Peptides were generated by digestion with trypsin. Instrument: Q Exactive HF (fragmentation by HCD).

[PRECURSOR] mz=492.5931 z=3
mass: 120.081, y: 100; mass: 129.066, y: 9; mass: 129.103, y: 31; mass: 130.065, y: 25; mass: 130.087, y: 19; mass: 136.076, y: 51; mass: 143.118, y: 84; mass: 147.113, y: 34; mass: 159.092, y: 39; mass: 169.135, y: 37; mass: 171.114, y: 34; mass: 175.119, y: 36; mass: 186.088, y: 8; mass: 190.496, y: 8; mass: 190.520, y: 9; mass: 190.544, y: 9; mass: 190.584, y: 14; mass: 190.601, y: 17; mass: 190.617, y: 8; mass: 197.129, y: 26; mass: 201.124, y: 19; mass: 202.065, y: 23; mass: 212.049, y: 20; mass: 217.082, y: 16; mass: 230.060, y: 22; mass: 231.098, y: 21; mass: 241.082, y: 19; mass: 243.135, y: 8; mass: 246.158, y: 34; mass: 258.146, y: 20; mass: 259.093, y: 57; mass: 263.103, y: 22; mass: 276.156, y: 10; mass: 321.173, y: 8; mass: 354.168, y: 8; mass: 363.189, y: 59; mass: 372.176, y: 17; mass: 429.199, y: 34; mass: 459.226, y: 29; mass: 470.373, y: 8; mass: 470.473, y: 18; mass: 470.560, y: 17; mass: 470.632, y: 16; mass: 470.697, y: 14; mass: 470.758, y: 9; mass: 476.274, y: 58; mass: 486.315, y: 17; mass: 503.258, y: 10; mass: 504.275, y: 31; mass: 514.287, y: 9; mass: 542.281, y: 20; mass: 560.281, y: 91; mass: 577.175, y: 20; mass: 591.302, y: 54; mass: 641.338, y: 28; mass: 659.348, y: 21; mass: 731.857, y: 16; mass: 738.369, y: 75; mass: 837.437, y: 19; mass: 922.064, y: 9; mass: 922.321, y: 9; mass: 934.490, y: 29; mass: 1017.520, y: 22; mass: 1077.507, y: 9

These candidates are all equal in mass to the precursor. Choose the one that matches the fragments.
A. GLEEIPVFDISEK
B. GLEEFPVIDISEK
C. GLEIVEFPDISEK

Answer: A

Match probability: 0.99
Fragment annotation: 120.081 imm. F, 129.103 y1-H2O, 130.087 y1-NH3, 143.118 a2, 147.113 y1, 169.135 internal PV-CO, 171.114 b2, 197.129 internal PV, 201.124 internal IS, 217.082 internal SE, 231.098 internal EE-CO, 241.082 internal EE-H2O, 243.135 internal LE, 258.146 y2-H2O, 259.093 internal EE, 263.103 internal FD, 276.156 y2, 354.168 internal LEE-H2O, 363.189 y3, 372.176 internal LEE, 429.199 b4, 459.226 internal PVFD, 476.274 y4, 514.287 a5, 542.281 b5, 591.302 y5, 738.369 y6, 837.437 y7, 934.490 y8